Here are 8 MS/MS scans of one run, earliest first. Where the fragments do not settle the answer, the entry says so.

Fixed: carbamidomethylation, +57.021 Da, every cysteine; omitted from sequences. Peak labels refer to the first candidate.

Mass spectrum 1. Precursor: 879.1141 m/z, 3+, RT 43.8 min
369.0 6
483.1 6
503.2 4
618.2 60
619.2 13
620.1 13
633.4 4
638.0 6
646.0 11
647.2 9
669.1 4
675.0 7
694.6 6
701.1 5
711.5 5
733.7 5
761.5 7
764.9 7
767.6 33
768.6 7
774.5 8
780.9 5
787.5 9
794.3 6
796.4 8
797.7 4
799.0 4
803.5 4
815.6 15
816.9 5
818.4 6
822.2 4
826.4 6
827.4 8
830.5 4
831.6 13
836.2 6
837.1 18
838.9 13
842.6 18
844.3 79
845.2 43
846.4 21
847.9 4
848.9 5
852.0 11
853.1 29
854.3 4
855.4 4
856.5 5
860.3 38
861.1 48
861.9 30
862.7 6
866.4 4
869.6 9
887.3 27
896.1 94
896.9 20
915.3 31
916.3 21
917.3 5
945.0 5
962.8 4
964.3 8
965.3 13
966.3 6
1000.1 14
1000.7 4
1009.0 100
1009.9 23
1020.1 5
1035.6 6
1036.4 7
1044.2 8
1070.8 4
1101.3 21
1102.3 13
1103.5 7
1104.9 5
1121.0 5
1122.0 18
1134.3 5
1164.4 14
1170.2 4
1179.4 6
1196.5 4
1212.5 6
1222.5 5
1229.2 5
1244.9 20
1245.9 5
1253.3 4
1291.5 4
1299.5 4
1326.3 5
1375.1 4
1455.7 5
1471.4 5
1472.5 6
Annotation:
| m/z | ion |
|---|---|
| 503.2 | y4-H2O |
| 618.2 | y5 |
| 619.2 | y5 isotope |
| 646.0 | b12++ |
| 767.6 | b14++ |
| 794.3 | b7 |
| 844.3 | y7 |
| 845.2 | y7 isotope |
| 860.3 | b16++ |
| 887.3 | b17-H2O++ or b17-NH3++ |
| 896.1 | b17++ |
| 915.3 | y8 |
| 916.3 | y8 isotope |
| 964.3 | b9 |
| 1000.1 | b19-H2O++ |
| 1009.0 | b19++ |
| 1035.6 | b10 |
| 1101.3 | y10 |
| 1102.3 | y10 isotope |
| 1122.0 | b21++ |
| 1244.9 | b23++ |
| 1291.5 | b12 |
| 1471.4 | y13 |
Interpretation: VLRPQVTAVAQQNQGEAPEPQDMK at M+1
How sure: fair
Not ruled out: nothing close
Measured neutral mass: 2634.320 Da (M+1 peak)

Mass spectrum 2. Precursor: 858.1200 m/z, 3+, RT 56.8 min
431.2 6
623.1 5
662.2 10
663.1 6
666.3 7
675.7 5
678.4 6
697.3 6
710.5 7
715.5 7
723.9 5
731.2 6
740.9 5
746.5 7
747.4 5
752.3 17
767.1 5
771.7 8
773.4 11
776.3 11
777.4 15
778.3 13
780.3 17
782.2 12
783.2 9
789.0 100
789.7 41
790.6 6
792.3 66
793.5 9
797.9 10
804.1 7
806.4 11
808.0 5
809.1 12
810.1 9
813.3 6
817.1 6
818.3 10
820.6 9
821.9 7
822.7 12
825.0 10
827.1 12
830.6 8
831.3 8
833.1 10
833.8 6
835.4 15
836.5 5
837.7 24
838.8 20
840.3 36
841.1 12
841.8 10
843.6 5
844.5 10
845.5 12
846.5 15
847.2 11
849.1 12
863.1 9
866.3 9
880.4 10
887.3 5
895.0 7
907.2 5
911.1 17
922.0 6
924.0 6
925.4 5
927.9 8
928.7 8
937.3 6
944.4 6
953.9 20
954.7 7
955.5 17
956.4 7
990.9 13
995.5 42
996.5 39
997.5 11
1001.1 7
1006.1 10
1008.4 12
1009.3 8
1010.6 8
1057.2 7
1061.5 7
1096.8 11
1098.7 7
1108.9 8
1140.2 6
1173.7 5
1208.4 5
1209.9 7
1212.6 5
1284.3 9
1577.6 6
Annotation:
| m/z | ion |
|---|---|
| 666.3 | b6 |
| 752.3 | y7 |
| 773.4 | b15-H2O++ |
| 782.2 | b15++ |
| 789.0 | y15++ |
| 844.5 | y16-H2O++ |
| 846.5 | b16++ |
| 866.3 | b8 |
| 880.4 | y8 |
| 953.9 | y18++ |
| 995.5 | b9 |
| 1008.4 | y9 |
| 1009.3 | y9 isotope |
| 1208.4 | y11 |
Interpretation: LRSPVISIEPPSSTVQQGQDASFK at M+1
How sure: fair
Not ruled out: LRSPVISIEPPSSTVQ(deam)QGQDASFK - speculative
Deamidation and a 13C precursor both add about 1 Da.
Measured neutral mass: 2571.338 Da (M+1 peak)

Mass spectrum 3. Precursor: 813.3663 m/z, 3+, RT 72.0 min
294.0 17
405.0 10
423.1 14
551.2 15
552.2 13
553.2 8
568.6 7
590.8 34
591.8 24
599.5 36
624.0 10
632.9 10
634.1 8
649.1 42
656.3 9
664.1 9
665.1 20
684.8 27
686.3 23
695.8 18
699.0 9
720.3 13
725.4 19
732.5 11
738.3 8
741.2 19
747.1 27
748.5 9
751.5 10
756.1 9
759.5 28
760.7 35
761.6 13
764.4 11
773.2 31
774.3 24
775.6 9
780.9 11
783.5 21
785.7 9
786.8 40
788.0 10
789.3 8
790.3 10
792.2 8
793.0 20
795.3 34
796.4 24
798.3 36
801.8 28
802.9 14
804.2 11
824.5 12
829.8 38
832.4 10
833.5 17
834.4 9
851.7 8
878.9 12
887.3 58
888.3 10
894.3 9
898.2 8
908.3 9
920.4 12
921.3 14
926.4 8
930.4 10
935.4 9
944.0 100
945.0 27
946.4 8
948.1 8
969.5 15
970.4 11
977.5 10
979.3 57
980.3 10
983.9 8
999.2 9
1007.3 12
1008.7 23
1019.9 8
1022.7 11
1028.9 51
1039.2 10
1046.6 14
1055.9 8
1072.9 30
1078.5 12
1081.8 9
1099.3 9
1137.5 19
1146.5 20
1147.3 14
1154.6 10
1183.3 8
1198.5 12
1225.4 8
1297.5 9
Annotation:
| m/z | ion |
|---|---|
| 294.0 | y2 |
| 423.1 | y3 |
| 568.6 | b12-H2O++ |
| 773.2 | b15++ or b9 |
| 833.5 | y13++ |
| 887.3 | b17++ |
| 894.3 | y7 |
| 920.4 | b10 |
| 944.0 | b18++ |
| 983.9 | y16++ |
| 1007.3 | b11 |
| 1008.7 | b19++ |
| 1022.7 | y8 |
| 1055.9 | y18++ |
| 1072.9 | b20++ |
| 1137.5 | y9 |
| 1146.5 | b21++ or y20-H2O++ |
| 1154.6 | b12 |
Interpretation: AGAEGSSNVFSM(ox)FDQTQIQ(deam)EFK
How sure: good
Not ruled out: AGAEGSSNVFSM(ox)FDQ(deam)TQIQEFK - speculative
Same sequence; the site is what is uncertain.
Calculated monoisotopic mass: 2437.0744 Da; Precursor mass error: +1.1 ppm; Share of listed intensity explained: 23%; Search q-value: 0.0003; Measured neutral mass: 2437.077 Da

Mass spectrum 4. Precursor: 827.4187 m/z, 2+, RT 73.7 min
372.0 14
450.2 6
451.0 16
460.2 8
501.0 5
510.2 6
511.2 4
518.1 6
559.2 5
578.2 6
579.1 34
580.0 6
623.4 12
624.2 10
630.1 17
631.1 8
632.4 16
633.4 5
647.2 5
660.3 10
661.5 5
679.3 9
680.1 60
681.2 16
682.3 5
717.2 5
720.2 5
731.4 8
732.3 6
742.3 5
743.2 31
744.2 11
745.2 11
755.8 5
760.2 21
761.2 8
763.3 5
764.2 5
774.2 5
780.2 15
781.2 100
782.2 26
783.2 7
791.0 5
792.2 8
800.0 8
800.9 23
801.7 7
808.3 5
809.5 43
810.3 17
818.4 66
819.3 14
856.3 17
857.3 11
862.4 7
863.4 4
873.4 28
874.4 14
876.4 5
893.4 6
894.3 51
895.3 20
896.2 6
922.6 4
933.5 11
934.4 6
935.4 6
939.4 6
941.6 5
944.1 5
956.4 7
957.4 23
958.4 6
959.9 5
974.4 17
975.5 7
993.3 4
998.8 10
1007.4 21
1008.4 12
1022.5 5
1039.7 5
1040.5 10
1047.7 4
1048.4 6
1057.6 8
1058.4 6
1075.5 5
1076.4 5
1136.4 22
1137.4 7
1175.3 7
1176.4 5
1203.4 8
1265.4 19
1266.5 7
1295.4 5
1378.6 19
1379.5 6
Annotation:
| m/z | ion |
|---|---|
| 372.0 | b3-NH3 |
| 450.2 | y3 |
| 518.1 | b4 |
| 579.1 | y4 |
| 580.0 | y4 isotope |
| 630.1 | b5-NH3 |
| 631.1 | b5-NH3 isotope |
| 647.2 | b5 |
| 680.1 | y5 |
| 681.2 | y5 isotope |
| 742.3 | b6-H2O |
| 743.2 | b6-NH3 |
| 744.2 | b6-NH3 isotope |
| 760.2 | b6 |
| 761.2 | b6 isotope |
| 764.2 | y6-NH3 |
| 781.2 | y6 |
| 782.2 | y6 isotope |
| 818.4 | p-H2O++ |
| 856.3 | b7-NH3 |
| 857.3 | b7-NH3 isotope |
| 873.4 | b7 |
| 874.4 | b7 isotope |
| 894.3 | y7 |
| 895.3 | y7 isotope |
| 956.4 | b8-H2O |
| 957.4 | b8-NH3 |
| 958.4 | b8-NH3 isotope |
| 974.4 | b8 |
| 975.5 | b8 isotope |
| 1007.4 | y8 |
| 1008.4 | y8 isotope |
| 1075.5 | b9 |
| 1136.4 | y9 |
| 1137.4 | y9 isotope |
| 1265.4 | y10 |
| 1266.5 | y10 isotope |
| 1378.6 | y11 |
| 1379.5 | y11 isotope |
Interpretation: KFLEELLTTQ(deam)CDR
How sure: fair
Not ruled out: nothing close
Measured neutral mass: 1652.823 Da

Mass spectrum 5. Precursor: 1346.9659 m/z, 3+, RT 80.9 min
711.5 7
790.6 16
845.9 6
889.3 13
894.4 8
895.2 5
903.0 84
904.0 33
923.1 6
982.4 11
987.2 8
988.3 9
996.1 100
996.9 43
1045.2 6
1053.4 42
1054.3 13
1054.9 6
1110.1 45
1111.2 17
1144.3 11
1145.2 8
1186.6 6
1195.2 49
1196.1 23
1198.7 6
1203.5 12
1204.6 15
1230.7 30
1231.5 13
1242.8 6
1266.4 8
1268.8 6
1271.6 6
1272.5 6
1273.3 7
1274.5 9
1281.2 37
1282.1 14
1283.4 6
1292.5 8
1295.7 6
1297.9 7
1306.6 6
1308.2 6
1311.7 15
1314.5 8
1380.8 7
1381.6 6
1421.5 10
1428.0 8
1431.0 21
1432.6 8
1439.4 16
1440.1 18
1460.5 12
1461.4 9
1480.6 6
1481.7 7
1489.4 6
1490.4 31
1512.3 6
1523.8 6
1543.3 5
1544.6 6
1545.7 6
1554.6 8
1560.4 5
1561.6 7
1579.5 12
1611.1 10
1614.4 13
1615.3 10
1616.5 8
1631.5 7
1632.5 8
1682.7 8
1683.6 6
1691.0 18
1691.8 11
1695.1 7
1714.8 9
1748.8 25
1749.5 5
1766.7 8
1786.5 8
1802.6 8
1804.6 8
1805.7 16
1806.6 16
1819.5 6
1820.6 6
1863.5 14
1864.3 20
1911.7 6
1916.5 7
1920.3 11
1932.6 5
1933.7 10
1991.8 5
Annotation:
| m/z | ion |
|---|---|
| 711.5 | y13++ |
| 790.6 | y15++ |
| 889.3 | y8 |
| 903.0 | y17++ |
| 988.3 | y9 |
| 996.1 | y18++ |
| 1053.4 | y19++ |
| 1110.1 | y20++ |
| 1195.2 | y22++ |
| 1203.5 | y11 |
| 1230.7 | y23++ |
| 1274.5 | y12 or y35-H2O+++ |
| 1281.2 | y24++ |
| 1421.5 | y13 |
| 1439.4 | y27++ |
| 1460.5 | b13-NH3 |
| 1461.4 | b13-NH3 isotope |
| 1561.6 | b14-NH3 |
| 1611.1 | y30++ |
| 1691.0 | y31++ |
| 1748.8 | y32++ |
| 1805.7 | y33++ |
| 1863.5 | y34++ |
| 1920.3 | y35++ |
Interpretation: QAIDDDCNQTGQMTAGLLDWPQGTFASQVTLEGDKVK at M+1
How sure: speculative
Not ruled out: Q(deam)AIDDDCNQTGQMTAGLLDWPQGTFASQVTLEGDKVK - speculative; QAIDDDCNQTGQ(deam)MTAGLLDWPQGTFASQVTLEGDKVK - speculative; QAIDDDCNQ(deam)TGQMTAGLLDWPQGTFASQVTLEGDKVK - speculative
Measured neutral mass: 4037.876 Da (M+1 peak)

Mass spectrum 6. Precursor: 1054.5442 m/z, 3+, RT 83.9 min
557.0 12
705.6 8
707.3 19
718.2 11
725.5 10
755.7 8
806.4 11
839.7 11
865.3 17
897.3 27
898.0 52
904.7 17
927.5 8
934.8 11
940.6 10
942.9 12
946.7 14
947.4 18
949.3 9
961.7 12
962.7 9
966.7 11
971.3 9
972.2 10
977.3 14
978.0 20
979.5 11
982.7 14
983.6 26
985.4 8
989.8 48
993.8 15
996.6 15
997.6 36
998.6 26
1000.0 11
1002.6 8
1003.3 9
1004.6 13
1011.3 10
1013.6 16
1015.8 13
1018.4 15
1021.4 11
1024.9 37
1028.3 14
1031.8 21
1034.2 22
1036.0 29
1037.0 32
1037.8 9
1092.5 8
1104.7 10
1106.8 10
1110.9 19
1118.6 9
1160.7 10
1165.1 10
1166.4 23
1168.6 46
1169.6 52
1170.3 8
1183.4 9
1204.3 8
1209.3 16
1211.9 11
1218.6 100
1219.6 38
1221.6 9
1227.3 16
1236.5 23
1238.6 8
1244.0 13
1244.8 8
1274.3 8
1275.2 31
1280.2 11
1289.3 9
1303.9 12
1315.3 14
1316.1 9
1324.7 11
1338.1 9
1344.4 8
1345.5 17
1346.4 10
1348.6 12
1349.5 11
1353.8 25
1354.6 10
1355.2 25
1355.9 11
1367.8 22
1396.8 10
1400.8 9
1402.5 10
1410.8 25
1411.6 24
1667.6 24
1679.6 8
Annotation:
| m/z | ion |
|---|---|
| 725.5 | b7 |
| 865.3 | y7-H2O |
| 940.6 | y8 |
| 997.6 | y19++ |
| 1011.3 | y9 |
| 1218.6 | y23++ |
| 1275.2 | y24++ |
| 1367.8 | b13 |
| 1410.8 | y27++ |
Interpretation: VIQLGTLVDN(deam)LTVDPATGDILAGCHPNPMK at M+1
How sure: fair
Not ruled out: nothing close
Measured neutral mass: 3160.611 Da (M+1 peak)

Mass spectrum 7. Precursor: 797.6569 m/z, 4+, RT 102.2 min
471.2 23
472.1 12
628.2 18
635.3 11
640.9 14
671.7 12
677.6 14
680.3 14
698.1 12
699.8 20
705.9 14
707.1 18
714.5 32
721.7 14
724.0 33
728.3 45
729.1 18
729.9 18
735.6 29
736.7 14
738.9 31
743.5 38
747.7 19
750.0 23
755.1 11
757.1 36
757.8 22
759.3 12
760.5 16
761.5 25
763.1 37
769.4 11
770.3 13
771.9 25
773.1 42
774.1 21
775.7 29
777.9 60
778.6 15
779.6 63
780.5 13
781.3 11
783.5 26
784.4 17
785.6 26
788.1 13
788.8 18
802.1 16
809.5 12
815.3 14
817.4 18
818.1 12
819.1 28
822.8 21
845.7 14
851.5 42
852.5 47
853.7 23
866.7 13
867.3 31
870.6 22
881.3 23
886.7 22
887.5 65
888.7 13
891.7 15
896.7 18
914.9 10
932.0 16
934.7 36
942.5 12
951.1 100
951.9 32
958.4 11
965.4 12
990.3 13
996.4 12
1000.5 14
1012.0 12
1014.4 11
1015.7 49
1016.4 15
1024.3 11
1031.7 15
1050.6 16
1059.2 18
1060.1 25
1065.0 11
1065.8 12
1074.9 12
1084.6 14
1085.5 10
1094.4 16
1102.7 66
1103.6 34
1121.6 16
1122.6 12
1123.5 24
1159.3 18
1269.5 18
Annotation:
| m/z | ion |
|---|---|
| 743.5 | b14++ |
| 773.1 | y20+++ |
| 777.9 | y13++ |
| 851.5 | y14++ |
| 852.5 | b8-H2O |
| 866.7 | b16++ |
| 870.6 | b8 |
| 881.3 | y7 |
| 951.1 | y16++ |
| 1015.7 | y17++ |
| 1059.2 | y18++ |
| 1102.7 | y19++ |
| 1159.3 | y20++ |
| 1269.5 | y10 |
Interpretation: LSSVIQELLSSEQAFVGELQFLESHHMK at M+1
How sure: fair
Not ruled out: LSSVIQELLSSEQ(deam)AFVGELQFLESHHMK - speculative
Deamidation and a 13C precursor both add about 1 Da.
Measured neutral mass: 3186.598 Da (M+1 peak)

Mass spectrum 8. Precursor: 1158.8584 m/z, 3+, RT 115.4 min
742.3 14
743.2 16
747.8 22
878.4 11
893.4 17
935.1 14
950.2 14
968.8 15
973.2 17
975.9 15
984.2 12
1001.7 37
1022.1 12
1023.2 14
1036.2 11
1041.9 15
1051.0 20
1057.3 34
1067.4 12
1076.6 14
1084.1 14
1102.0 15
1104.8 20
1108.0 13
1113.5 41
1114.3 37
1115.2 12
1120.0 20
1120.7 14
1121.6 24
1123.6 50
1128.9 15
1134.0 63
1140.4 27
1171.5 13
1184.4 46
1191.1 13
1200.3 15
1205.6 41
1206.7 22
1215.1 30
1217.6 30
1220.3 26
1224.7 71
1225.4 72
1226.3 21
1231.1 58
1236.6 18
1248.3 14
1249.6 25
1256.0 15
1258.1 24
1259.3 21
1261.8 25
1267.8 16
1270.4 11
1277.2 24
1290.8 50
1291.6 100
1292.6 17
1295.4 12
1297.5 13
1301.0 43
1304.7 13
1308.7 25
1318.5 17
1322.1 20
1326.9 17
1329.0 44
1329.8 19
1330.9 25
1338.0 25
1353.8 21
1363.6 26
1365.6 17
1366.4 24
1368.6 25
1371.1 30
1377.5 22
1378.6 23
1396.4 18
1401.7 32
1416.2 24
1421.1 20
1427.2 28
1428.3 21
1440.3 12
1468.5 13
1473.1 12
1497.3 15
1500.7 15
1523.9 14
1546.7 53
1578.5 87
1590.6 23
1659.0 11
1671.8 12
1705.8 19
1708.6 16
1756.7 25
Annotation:
| m/z | ion |
|---|---|
| 742.3 | y6 |
| 878.4 | b8 |
| 1113.5 | y19++ |
| 1301.0 | b24++ |
Interpretation: SNLFEDATSALVTGQSYENMVTEIMSMGYER at M+1
How sure: speculative
Not ruled out: nothing close
Measured neutral mass: 3473.553 Da (M+1 peak)

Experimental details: Cleavage enzyme: trypsin. Fragmentation | CID. Low-resolution MS/MS; allow 0.5 m/z on fragment masses.